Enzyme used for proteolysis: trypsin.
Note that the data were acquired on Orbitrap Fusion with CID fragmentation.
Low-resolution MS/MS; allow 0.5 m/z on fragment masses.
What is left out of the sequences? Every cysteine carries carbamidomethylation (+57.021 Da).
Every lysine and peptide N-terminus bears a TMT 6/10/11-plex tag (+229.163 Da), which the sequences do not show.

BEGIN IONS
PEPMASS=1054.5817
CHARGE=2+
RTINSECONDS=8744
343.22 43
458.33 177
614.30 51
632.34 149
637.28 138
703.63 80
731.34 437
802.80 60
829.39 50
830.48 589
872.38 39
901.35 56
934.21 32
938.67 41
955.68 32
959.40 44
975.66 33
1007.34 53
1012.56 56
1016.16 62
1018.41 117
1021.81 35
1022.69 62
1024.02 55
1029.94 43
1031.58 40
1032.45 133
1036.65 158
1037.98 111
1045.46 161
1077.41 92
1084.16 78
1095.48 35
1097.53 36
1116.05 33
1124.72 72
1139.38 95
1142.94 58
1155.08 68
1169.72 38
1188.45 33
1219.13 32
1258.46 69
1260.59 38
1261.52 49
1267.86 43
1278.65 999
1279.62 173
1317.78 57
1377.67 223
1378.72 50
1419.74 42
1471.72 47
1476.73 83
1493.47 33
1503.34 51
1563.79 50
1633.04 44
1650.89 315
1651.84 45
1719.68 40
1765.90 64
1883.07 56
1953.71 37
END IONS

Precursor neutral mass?
With 1.00728 as the proton mass, (m/z − 1.00728) × 2 = 2107.149 Da.

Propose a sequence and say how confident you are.
- LDSSVVPNTVTEFTITR (highly likely)

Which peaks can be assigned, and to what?
343.22 [b1], 458.33 [b2], 614.30 [b4-H2O], 632.34 [b4], 637.28 [y5], 731.34 [b5], 830.48 [b6], 1045.46 [parent-H2O(2+)], 1124.72 [b9-H2O], 1260.59 [y11-H2O], 1278.65 [y11], 1279.62 [y11 M+1], 1377.67 [y12], 1378.72 [y12 M+1], 1471.72 [b12], 1476.73 [y13], 1563.79 [y14], 1650.89 [y15], 1651.84 [y15 M+1], 1765.90 [y16]

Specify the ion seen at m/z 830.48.
The peak at m/z 830.48 comes from b6, that is, the first 6 residues (LDSSVV), charge 1+.

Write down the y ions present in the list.
y5, y11, y12, y13, y14, y15 and y16.